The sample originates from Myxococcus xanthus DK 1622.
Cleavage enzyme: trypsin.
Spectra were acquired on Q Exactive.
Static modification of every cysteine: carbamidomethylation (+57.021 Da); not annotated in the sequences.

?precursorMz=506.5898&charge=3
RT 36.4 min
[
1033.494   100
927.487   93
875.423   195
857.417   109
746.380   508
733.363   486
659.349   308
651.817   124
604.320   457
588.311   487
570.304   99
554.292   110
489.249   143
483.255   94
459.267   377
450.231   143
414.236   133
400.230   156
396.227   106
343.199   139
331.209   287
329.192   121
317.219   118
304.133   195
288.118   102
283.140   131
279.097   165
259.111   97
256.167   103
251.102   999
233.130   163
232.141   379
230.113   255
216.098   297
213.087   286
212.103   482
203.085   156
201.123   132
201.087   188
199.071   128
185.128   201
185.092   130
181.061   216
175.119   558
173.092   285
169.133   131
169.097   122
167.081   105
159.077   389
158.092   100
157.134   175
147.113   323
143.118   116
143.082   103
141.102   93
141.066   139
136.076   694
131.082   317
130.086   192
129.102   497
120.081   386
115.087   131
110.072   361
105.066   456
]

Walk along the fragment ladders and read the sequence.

A precursor at m/z 506.5898 with charge 3+ means a neutral mass of 1516.748 Da.

The y ladder begins at 19.018 (water plus a proton) and is read from the C-terminus:
y1 175.119: +156.101 = R
y2 232.141: +57.022 = G
y3 331.209: +99.068 = V
y4 459.267: +128.058 = Q
y5 588.311: +129.044 = E
y6 659.349: +71.038 = A
y7 746.380: +87.031 = S
y8 875.423: +129.043 = E
y10 1033.494: +158.071 = possibly A + S, or G + T
Interval from the last y ion to the full peptide (MH+): 484.26 = residues left unassigned

b series, reading in from the N-terminus, initial value a proton (1.007):
b2 159.077: +158.070 = possibly A + S, or G + T
b3 230.113: +71.036 = A
b4 343.199: +113.086 = L/I
b5 414.236: +71.037 = A

Across the two ladders, b 414.236 to the complement of y 1033.494: 71.03 = A

That gives [158.070 Da]ALAA[158.071 Da]ESAEQVGR; these steps do not settle the rest. L is written for L/I.

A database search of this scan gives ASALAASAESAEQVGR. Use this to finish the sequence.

- AS: calculated 158.069, observed 158.070
- SA: calculated 158.069, observed 158.071
Total: 1516.748 Da calculated, 1516.748 Da from the precursor.

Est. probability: 99%
Peak assignments:
  175.119 y1
  746.380 y7
  588.311 y5
  212.103 b3-18
  159.077 b2
  232.141 y2
  459.267 y4
  131.082 a2
  659.349 y6
  331.209 y3
  230.113 b3
  875.423 y8
  141.066 b2-18
  343.199 b4
  414.236 b5
  554.292 b7-18
  857.417 y8-18
  396.227 b5-18
  256.167 internal ALA
  288.118 internal SAE
  158.092 y1-17
  1033.494 y10
  570.304 y5-18